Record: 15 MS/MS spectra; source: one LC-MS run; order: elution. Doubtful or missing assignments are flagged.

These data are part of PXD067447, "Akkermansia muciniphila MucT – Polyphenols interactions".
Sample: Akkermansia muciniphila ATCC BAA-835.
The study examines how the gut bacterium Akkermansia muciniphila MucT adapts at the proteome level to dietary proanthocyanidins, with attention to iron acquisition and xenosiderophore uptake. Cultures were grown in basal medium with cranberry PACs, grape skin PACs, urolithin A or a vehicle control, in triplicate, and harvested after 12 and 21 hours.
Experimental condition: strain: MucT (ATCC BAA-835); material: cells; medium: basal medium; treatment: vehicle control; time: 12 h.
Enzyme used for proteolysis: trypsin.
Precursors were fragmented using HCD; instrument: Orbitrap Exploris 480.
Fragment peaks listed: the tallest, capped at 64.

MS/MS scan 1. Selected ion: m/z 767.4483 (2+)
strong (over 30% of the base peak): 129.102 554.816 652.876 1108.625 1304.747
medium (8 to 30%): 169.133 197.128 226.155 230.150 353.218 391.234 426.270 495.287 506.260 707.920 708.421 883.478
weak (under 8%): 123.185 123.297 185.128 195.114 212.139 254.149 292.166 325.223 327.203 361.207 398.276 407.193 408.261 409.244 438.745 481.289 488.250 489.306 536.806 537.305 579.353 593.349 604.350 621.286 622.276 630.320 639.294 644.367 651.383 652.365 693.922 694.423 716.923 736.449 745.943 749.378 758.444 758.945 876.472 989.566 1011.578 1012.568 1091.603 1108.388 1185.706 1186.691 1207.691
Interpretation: TKPVPKPRPHYIT
Assignment confidence: 99%
Modified residues: none
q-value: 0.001
Peptide ends: one end was not made by the enzyme
Labelled peaks: internal PV-CO (169.13), internal PV (197.13), b2-H2O (212.14), internal KP (226.16), b2 (230.15), internal KPV (325.22), b3 (327.20), a4 (398.28), b4-H2O (408.26), b4-NH3 (409.24), b4 (426.27), y9^2 (554.82), y10^2 (604.35), y5 (630.32), y11-NH3^2 (644.37), b11^2 (651.38), y11^2 (652.88), b12^2 (707.92), b12^2 iso1 (708.42), y12^2 (716.92), parent-H2O^2 (758.44), parent-H2O^2 iso1 (758.95), y7 (883.48), y8 (1011.58), y9-NH3 (1091.60), y9 (1108.63), y10 (1207.69), y11 (1304.75)

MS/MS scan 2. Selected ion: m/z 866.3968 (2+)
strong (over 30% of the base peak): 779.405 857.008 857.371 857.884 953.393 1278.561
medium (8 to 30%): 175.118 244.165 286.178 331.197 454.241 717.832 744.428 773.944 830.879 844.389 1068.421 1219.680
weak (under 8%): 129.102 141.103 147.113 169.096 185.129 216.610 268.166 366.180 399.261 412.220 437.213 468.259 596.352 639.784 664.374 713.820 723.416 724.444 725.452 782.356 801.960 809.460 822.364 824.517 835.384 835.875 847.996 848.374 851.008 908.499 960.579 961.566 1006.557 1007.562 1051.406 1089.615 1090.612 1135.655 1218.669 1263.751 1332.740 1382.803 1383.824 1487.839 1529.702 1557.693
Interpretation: APERPIDC(+71.04)GNSGTGMR
Assignment confidence: 65%
Labelled peaks: a2 (141.10), b2 (169.10), y1 (175.12), b4-NH3 (437.21), b4 (454.24), y12^2 (639.78), b6 (664.37), b14^2 (713.82), y13^2 (717.83), b7 (779.41), y14^2 (782.36), y15-NH3^2 (822.36), y15^2 (830.88), parent-NH3^2 (857.88), y9 (953.39), y10-NH3 (1051.41), y10 (1068.42), y12 (1278.56), b15 (1557.69)

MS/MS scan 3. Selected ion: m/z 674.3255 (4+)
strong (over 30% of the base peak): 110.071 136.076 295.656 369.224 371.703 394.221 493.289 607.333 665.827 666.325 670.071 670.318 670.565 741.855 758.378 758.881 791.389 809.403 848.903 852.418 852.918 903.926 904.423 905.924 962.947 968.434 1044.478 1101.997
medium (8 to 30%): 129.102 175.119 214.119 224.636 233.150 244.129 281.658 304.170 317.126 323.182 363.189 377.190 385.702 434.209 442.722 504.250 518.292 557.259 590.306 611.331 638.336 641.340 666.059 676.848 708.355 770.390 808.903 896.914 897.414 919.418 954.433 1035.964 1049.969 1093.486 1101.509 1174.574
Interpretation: KGHAVNYNNDVCVVVS(-18.01)M(+15.99)EHKCPPR
Assignment confidence: 20%
Close rivals: KGHAVNYNNDVCVVVSM(+15.99)E(-18.01)HKCPPR 15%
Labelled peaks, taking the likeliest candidate: imm(H) (110.07), imm(Y) (136.08), y1 (175.12), internal VN (214.12), b6-NH3^2 (295.66), b6^2 (304.17), b3 (323.18), y3 (369.22), b4-NH3 (377.19), b7^2 (385.70), b4 (394.22), b8-NH3^2 (434.21), b8^2 (442.72), b5 (493.29), b10^2 (557.26), b6-NH3 (590.31), b6 (607.33), parent-NH3^4 (670.07), parent-NH3^4 iso1 (670.32), parent-NH3^4 iso2 (670.57), y13^2 (741.86), b7 (770.39), y14^2 (791.39), y15^2 (848.90), y16-H2O^2 (896.91), y16-NH3^2 (897.41), y16^2 (905.92), y17-NH3^2 (954.43), y17^2 (962.95), y18-NH3^2 (1035.96), y18^2 (1044.48), y19^2 (1101.51)

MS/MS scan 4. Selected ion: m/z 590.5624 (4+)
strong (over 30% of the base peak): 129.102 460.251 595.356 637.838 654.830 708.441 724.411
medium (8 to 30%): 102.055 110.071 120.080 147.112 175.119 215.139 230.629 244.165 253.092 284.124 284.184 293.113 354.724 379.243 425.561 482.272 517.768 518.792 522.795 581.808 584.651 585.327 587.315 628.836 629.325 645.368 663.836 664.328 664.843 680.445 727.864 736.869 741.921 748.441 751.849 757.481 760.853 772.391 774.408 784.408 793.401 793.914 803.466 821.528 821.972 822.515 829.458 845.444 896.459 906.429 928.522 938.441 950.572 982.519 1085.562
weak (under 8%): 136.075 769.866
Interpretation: PRDIIILEC(+31.99)TEAKAEGKPTSR
Assignment confidence: 90%
Modified residues: dioxidation on C9
Labelled peaks: imm(E) (102.06), y1 (175.12), y4^2 (230.63), b6^2 (354.72), y12^3 (425.56), y4 (460.25), b4 (482.27), y10^2 (522.80), y11^2 (587.32), b5 (595.36), y12-H2O^2 (628.84), y12-NH3^2 (629.33), y12^2 (637.84), y6 (645.37), a6 (680.45), b6 (708.44), y14-H2O^2 (760.85), y14^2 (769.87), y7 (774.41), b14-H2O^2 (784.41), b7 (821.53), y8 (845.44), b8 (950.57), b9 (1085.56)

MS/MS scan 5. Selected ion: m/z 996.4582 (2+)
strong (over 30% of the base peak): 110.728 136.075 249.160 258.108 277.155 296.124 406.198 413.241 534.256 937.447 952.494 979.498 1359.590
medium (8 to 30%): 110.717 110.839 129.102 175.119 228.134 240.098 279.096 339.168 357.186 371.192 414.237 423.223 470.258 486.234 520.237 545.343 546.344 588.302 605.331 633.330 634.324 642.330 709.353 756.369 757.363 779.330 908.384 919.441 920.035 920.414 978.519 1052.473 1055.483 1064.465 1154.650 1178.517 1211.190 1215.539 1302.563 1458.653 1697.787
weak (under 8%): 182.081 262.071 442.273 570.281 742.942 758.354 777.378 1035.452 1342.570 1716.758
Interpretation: YIEQVGSYDPMKEGVNY
Assignment confidence: 99%
Modified residues: none
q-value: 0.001
Peptide ends: one end was not made by the enzyme
Labelled peaks: imm(Y) (136.08), y1 (182.08), internal QV (228.13), internal EQ-H2O (240.10), a2 (249.16), internal EQ (258.11), b2 (277.16), y2-NH3 (279.10), y2 (296.12), internal IEQ (371.19), b3 (406.20), internal KEGV (414.24), internal IEQV (470.26), b4 (534.26), a5 (605.33), b5 (633.33), internal PMKEGV (642.33), y6 (709.35), b7 (777.38), y8-H2O (919.44), y8-NH3 (920.41), y8 (937.45), y9-NH3 (1035.45), y9 (1052.47), y10 (1215.54), y11 (1302.56), y12-NH3 (1342.57), y12 (1359.59), y13 (1458.65)

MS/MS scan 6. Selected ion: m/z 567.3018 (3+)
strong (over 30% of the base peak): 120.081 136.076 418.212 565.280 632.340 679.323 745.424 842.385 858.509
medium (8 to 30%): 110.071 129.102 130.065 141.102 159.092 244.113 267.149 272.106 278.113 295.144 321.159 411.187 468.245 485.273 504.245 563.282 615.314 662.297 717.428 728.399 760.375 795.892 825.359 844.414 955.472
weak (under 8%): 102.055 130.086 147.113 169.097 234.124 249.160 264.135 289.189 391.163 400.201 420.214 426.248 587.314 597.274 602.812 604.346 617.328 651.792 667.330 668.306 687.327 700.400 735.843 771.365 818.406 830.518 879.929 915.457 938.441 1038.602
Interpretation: KLENFLIYNFPC(+71.04)K
Assignment confidence: 90%
Modified residues: propionamide on C12
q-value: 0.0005
Labelled peaks: imm(E) (102.06), imm(F) (120.08), y1-H2O (129.10), y1-NH3 (130.09), imm(Y) (136.08), y1 (147.11), internal PC(+71.04)-CO (244.11), internal PC(+71.04) (272.11), internal YN (278.11), y2 (321.16), internal ENF (391.16), y3-H2O (400.20), y3 (418.21), b4-NH3 (468.25), b4 (485.27), internal LENF (504.25), y4 (565.28), a5 (604.35), b5-NH3 (615.31), b5 (632.34), y5-NH3 (662.30), y5 (679.32), a6 (717.43), b6-NH3 (728.40), b6 (745.42), y6-NH3 (825.36), a7 (830.52), y6 (842.39), b7 (858.51), y7-NH3 (938.44), y7 (955.47)

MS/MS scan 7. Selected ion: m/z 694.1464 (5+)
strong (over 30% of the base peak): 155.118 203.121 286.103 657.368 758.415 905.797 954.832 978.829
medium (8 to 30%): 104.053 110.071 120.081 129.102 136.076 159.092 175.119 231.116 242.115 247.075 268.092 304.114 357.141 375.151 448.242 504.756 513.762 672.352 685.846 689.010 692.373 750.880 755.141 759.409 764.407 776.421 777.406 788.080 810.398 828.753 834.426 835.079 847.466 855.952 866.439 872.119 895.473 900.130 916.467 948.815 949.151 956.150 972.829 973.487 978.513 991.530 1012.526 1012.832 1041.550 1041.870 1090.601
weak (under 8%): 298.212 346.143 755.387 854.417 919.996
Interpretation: VMDSTAFTLC(+71.04)MDNKKPIIVFDMHTPGNITR
Assignment confidence: 60%
Labelled peaks: imm(M) (104.05), imm(H) (110.07), imm(F) (120.08), y1 (175.12), a2 (203.12), b2 (231.12), internal MD (247.08), internal DST-H2O (286.10), internal DST (304.11), b3 (346.14), internal DSTA (375.15), y8^2 (448.24), y9-H2O^2 (504.76), y9^2 (513.76), y6 (657.37), y13^2 (750.88), y7 (758.42), y21^3 (834.43), y15^2 (855.95), y22^3 (872.12), y8 (895.47), y23^3 (905.80), y16^2 (920.00), y24^3 (954.83)

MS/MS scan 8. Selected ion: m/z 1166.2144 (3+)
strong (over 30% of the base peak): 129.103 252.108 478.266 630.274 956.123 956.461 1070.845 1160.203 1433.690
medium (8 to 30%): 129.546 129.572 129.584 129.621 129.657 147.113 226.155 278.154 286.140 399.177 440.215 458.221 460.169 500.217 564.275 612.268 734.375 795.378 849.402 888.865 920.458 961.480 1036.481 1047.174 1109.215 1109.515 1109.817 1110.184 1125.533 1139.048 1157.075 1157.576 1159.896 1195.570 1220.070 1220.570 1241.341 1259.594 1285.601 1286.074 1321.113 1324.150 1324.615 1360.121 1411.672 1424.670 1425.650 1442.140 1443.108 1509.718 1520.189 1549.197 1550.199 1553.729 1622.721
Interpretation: VADATGDPKAMYMLAQVYYTRGDEAQGDSLMK picked at isotope +1
Assignment confidence: 90%
Modified residues: none
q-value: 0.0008
Labelled peaks: y1-H2O (129.10), y1 (147.11), y2 (278.15), b3 (286.14), b5-H2O (440.22), b5 (458.22), y4 (478.27), b7-H2O (612.27), b7 (630.27), b19-NH3^2 (1036.48), y29^3 (1070.85), parent-NH3^3 (1160.20), y21^2 (1220.07), b12 (1220.57), b23^2 (1259.59), y22^2 (1285.60), y23^2 (1321.11), y25-H2O^2 (1424.67), y25^2 (1433.69)

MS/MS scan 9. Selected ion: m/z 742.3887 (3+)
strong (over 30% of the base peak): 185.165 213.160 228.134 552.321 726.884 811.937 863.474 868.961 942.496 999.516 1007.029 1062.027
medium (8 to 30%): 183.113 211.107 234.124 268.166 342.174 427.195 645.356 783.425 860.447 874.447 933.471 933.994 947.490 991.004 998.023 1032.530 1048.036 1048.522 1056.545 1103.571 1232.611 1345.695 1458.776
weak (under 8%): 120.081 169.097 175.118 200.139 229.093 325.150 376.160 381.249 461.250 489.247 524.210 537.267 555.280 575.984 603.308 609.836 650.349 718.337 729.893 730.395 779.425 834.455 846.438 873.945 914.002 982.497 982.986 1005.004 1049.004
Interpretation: LNNFNGLYADLRGTTLC(+71.04)LR
Assignment confidence: 70%
Labelled peaks: imm(F) (120.08), y1 (175.12), a2 (200.14), b2-NH3 (211.11), b2 (228.13), internal NN (229.09), b3-NH3 (325.15), b3 (342.17), internal NNF (376.16), a4 (461.25), b4 (489.25), y9^2 (552.32), y10^2 (609.84), y11^2 (645.36), y12^2 (726.88), y13^2 (783.43), y14^2 (811.94), y7 (834.46), y15-NH3^2 (860.45), y15^2 (868.96), b16-NH3^2 (873.95), b16-NH3^2 iso1 (874.45), y16-NH3^2 (933.99), y16^2 (942.50), y17-NH3^2 (991.00), y17^2 (999.52), y18-NH3^2 (1048.04), y18^2 (1056.55)

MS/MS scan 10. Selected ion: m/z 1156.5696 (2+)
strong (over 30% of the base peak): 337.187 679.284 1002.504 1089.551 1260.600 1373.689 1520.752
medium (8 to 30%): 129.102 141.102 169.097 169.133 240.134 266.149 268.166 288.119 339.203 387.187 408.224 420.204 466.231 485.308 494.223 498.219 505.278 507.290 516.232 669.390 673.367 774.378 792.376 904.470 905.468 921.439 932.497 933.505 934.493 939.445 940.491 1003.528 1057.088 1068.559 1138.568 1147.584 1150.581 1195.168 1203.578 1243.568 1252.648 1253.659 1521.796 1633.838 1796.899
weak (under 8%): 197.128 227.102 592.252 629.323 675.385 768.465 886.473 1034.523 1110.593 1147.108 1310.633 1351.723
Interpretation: TGEVEYLFLGNSPIISGDC(+71.04)AR
Assignment confidence: 70%
Labelled peaks: b3 (288.12), b4 (387.19), y3 (420.20), b5-H2O (498.22), b5 (516.23), y5 (592.25), b6 (679.28), b7-H2O (774.38), b7 (792.38), y8 (905.47), b8-H2O (921.44), b8 (939.45), y9 (1002.50), b9-H2O (1034.52), y10 (1089.55), y11 (1203.58), y12-NH3 (1243.57), y12 (1260.60), b12 (1310.63), y13 (1373.69), b14 (1520.75), b15 (1633.84), y16 (1796.90)

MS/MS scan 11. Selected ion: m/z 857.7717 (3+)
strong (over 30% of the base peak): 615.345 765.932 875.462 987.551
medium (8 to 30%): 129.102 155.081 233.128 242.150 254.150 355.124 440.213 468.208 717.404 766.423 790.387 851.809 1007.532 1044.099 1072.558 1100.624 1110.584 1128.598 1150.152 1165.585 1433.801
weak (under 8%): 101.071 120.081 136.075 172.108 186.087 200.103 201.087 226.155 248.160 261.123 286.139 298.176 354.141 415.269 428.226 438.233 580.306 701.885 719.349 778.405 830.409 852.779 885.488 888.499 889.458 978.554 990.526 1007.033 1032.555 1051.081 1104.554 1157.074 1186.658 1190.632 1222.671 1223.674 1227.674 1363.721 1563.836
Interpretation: IQWMPRPIISC(+71.04)ANTVAENMGIR
Assignment confidence: 40%
Labelled peaks: imm(Q) (101.07), b2 (242.15), b3 (428.23), y6 (719.35), y7 (790.39), y8 (889.46), y18^2 (1007.03), y18^2 iso1 (1007.53), y19^2 (1072.56), y10 (1104.55), y20-NH3^2 (1157.07), y20^2 (1165.59), b10 (1222.67), b10 iso1 (1223.67)

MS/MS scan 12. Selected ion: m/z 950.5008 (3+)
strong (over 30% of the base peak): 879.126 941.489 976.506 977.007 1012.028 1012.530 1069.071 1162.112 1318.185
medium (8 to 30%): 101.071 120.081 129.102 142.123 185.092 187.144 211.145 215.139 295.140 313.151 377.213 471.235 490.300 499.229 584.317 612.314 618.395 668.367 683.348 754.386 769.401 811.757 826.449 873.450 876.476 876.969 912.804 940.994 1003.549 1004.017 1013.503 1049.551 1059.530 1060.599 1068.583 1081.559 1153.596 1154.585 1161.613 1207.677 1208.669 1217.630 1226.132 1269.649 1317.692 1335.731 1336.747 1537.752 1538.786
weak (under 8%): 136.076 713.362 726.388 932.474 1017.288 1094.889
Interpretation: ITPSQWLAAETLSDQFGNGTLKLTTR picked at isotope +1
Assignment confidence: 35%
Close rivals: ITPSQWLAAETLSDQ(+0.98)FGNGTLKLTTR 25%; ITPSQWLAAETLSDQFGN(+0.98)GTLKLTTR 20%
Labelled peaks, taking the likeliest candidate: imm(Q) (101.07), imm(F) (120.08), a2 (187.14), b2 (215.14), internal PSQ-H2O (295.14), internal PSQ (313.15), y3 (377.21), y4 (490.30), internal PSQW (499.23), internal PSQWL (612.31), y5 (618.40), y12^2 (668.37), internal PSQWLA (683.35), b6 (713.36), y14^2 (769.40), b7 (826.45), y16^2 (876.48), y17-NH3^2 (932.47), y17^2 (940.99), y17^2 iso1 (941.49), y18^2 (976.51), y18^2 iso1 (977.01), y19^2 (1012.03), y19^2 iso1 (1012.53), y10 (1060.60), y20^2 (1068.58), y21^2 (1161.61), y21^2 iso1 (1162.11), y11 (1207.68), y24^2 (1317.69), y24^2 iso1 (1318.19), y12 (1335.73)

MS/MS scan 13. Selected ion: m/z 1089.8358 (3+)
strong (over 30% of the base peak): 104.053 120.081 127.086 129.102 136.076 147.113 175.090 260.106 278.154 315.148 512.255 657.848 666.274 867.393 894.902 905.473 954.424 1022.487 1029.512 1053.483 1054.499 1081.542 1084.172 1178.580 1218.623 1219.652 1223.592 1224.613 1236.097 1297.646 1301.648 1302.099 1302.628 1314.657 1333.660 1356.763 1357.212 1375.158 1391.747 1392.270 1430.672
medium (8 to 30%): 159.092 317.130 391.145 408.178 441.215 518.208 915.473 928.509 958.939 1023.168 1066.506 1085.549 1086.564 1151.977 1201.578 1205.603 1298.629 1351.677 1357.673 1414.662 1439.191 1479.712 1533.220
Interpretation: AMGMQFMDDAIWQKLQQGIVSPEEAYMK and a sodium ion in place of a proton (+21.982 Da), position not fixed by the fragments
Assignment confidence: 90%
Labelled peaks: imm(M) (104.05), imm(F) (120.08), y1-H2O (129.10), imm(Y) (136.08), y1 (147.11), imm(W) (159.09), a2 (175.09), b3 (260.11), y2 (278.15), internal WQ (315.15), internal GMQ (317.13), b4 (391.15), y3 (441.22), y4 (512.26), b6 (666.27), y7 (867.39), b15^2 (894.90), y8 (954.42), b16^2 (958.94), y9 (1053.48), parent-NH3^3 (1084.17), y20^2 (1178.58), y11-H2O (1205.60), y11 (1223.59), y21^2 (1236.10), y12-H2O (1333.66), y12 (1351.68), y23^2 (1375.16), y24-NH3^2 (1430.67), y24^2 (1439.19), y13 (1479.71), y26^2 (1533.22)

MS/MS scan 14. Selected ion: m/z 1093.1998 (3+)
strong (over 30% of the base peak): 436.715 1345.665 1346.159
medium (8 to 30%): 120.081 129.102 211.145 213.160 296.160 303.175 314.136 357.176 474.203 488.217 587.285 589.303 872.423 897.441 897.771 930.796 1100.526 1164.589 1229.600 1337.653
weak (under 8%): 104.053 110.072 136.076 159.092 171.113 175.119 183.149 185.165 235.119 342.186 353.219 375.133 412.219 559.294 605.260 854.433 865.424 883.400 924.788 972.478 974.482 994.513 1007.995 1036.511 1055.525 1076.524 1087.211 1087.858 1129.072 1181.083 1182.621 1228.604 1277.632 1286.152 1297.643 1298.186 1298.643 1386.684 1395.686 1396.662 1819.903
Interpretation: IGGEMVPHEALEAAIMNIWN(+0.98)LDPADEERR
Assignment confidence: 40%
Close rivals: IGGEMVPHEALEAAIMN(+0.98)IWNLDPADEERR 20%; IGGEMVPHEALEAAIMNIWNLDPADEERR picked at isotope +1 20%
Labelled peaks, taking the likeliest candidate: imm(M) (104.05), imm(H) (110.07), imm(W) (159.09), b2 (171.11), y1 (175.12), internal PH (235.12), b4 (357.18), internal GGEM (375.13), y7^2 (436.72), b5 (488.22), a6 (559.29), b6 (587.29), y4 (589.30), y7 (872.42), y16^2 (972.48), y17^2 (1008.00), y9 (1100.53), y20^2 (1164.59), y22^2 (1297.64), y23-NH3^2 (1337.65), y23^2 (1346.16), y24-H2O^2 (1386.68), y24^2 (1395.69)

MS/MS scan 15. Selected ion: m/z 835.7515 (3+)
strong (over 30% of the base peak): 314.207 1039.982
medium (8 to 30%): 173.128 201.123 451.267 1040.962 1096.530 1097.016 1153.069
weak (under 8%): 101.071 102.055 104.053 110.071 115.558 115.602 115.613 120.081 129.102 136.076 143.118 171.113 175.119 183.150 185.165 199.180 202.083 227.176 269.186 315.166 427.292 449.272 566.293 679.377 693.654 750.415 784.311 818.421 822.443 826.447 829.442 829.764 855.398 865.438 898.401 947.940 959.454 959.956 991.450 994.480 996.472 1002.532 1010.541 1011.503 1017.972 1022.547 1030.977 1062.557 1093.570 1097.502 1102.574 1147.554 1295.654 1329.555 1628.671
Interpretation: SIIIPSVSFEDTTVEDAIDYLR, carrying a sodium ion in place of a proton (+21.982 Da) at an undetermined site
Assignment confidence: 90%
Labelled peaks: imm(E) (102.06), imm(F) (120.08), imm(Y) (136.08), a2 (173.13), y1 (175.12), internal II-CO (199.18), b2 (201.12), internal II (227.18), b3 (314.21), b4 (427.29), y3 (451.27), y4 (566.29), y5 (679.38), y6 (750.42), y7 (865.44), y15^2 (898.40), y16^2 (947.94), y17^2 (991.45), y8 (994.48), y18-H2O^2 (1030.98), y18^2 (1039.98), y19^2 (1096.53), y20^2 (1153.07), y11 (1295.65)